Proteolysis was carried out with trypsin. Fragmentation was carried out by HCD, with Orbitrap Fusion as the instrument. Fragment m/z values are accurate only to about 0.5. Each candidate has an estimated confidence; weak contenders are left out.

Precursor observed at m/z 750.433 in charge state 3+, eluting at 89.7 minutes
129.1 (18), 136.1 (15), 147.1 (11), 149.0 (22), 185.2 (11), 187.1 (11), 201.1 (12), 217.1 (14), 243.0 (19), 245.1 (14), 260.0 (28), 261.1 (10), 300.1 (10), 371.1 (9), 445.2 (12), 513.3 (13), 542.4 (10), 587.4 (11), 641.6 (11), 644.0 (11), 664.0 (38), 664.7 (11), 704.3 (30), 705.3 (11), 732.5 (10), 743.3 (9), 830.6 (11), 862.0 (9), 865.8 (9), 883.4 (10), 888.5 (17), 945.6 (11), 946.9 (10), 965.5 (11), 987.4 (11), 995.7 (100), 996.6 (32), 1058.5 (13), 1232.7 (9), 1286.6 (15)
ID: MQPGITLRDLVHAIPLYAIK (good)
Modifications: none
Formula: C104H173N27O26S
Monoisotopic mass: 2248.2766 Da
Backbone bonds with an ion: 7 of 19
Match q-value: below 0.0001
Residues the ladder does not order: M1-P3, G4-I5, T6-L7, R8-V11, A13-I14, P15-I19
Peak assignments: y1 at 147.1, y6 at 704.3, y8 at 888.5, y9++ at 513.3, y15++ at 862.0, y17++ at 946.9, b7++ at 371.1, y1-H2O at 129.1, b2-NH3 or y2-NH3 at 243.0, b2 or y2 at 260.0, y18+++ or b18+++ at 664.0, y18++ or b18++ at 995.7, immonium Y at 136.1, y6 isotope at 705.3